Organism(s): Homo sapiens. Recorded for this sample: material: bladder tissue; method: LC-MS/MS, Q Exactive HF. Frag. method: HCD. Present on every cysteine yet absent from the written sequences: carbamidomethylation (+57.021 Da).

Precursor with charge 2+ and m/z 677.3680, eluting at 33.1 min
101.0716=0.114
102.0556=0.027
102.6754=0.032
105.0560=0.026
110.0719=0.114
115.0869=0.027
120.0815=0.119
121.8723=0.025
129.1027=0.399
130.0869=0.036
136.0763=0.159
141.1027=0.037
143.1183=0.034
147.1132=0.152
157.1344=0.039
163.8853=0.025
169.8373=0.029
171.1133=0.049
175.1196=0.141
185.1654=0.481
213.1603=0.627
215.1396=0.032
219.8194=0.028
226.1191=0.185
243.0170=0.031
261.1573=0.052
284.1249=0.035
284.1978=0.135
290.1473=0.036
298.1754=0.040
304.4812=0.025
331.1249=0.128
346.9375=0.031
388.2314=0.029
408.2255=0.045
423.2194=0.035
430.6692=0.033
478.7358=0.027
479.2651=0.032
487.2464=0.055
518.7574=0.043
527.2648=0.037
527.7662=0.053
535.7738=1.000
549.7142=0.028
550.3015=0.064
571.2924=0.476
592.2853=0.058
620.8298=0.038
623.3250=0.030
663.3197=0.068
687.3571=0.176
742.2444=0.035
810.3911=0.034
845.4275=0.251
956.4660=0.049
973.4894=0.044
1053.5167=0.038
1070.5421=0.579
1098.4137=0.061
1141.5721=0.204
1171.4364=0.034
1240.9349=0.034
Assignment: IVAPQSAHAAFNK (0.99)
Modifications: none
Share of listed intensity explained: 80%
Protein match: Sphingosine-1-phosphate lyase 1 (SGPL1, O95470)
Observed mass: 1352.721 Da
What each peak is: 535.7738 is y10²⁺, 213.1603 is b2, 1070.5421 is y10, 185.1654 is a2, 571.2924 is y11²⁺, 129.1027 is y1-H2O, 845.4275 is y8, 1141.5721 is y11, 226.1191 is internal-PQ, 687.3571 is y6, 147.1132 is y1, 284.1978 is b3, 120.0815 is imm. F, 110.0719 is imm. H, 101.0716 is imm. Q, 550.3015 is y5, 592.2853 is internal-PQSAHA, 487.2464 is y9²⁺, 261.1573 is y2, 171.1133 is internal-VA, 956.4660 is y9-NH3, 408.2255 is y3, 973.4894 is y9, 1053.5167 is y10-NH3, 620.8298 is y12²⁺, 527.2648 is y10-NH3²⁺, 130.0869 is y1-NH3, 423.2194 is y8²⁺, 143.1183 is internal-VA-CO, 479.2651 is y4, 478.7358 is y9-NH3²⁺